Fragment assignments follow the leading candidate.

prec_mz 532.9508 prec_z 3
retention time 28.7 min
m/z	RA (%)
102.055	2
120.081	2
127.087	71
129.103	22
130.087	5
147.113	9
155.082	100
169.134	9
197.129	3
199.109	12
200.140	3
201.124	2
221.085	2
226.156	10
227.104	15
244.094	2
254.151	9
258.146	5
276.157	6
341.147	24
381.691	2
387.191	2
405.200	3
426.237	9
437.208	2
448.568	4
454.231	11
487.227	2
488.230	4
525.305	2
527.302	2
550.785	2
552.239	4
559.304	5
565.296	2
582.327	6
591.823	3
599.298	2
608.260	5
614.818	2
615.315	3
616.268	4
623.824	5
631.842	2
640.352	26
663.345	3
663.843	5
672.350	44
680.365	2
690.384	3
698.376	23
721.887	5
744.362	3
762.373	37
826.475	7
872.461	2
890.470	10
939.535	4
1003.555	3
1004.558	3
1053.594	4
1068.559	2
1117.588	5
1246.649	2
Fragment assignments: 102.055 [Imm-E], 127.087 [a2], 129.103 [y1-18], 130.087 [y1-17], 147.113 [y1], 155.082 [b2], 169.134 [internal-PV-28], 197.129 [internal-PV], 199.109 [internal-PE-28], 226.156 [a3], 227.104 [internal-PE], 244.094 [internal-EN], 254.151 [b3], 258.146 [y2-18], 276.157 [y2], 341.147 [internal-PEN], 381.691 [y6(2+)], 387.191 [y3-18], 405.200 [y3], 448.568 [y11(3+)], 454.231 [internal-PENL], 487.227 [internal-PLM[Oxidation]E], 527.302 [y9-64(2+)], 550.785 [y9-17(2+)], 552.239 [y4], 559.304 [y9(2+)], 582.327 [internal-PENLK], 591.823 [y10-64(2+)], 614.818 [y10-18(2+)], 615.315 [y10-17(2+)], 616.268 [internal-PLM[Oxidation]EE], 623.824 [y10(2+)], 640.352 [y11-64(2+)], 663.345 [y11-18(2+)], 663.843 [y11-17(2+)], 672.350 [y11(2+)], 698.376 [y6-64], 721.887 [y12(2+)], 744.362 [y6-18], 762.373 [y6], 826.475 [y7-64], 872.461 [y7-18], 890.470 [y7], 1003.555 [y8], 1004.558 [y8 13C], 1053.594 [y9-64], 1117.588 [y9], 1246.649 [y10]
Candidate sequences:
1) GPVPENLKPLM[Oxidation]EEK: 99%
Mods: oxidation on M11
Chemical formula: C70H117N17O23S
Calculated monoisotopic mass: 1595.8229 Da
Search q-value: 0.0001
Precursor neutral mass: 1595.831 Da

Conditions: The sample is from Saccharomyces cerevisiae. Recorded for this sample: material: mitochondria; genotype: fmp40 deletion; method: Orbitrap Exploris 480, DDA positive mode. Proteolysis was carried out with trypsin. Peptide fragmentation: HCD.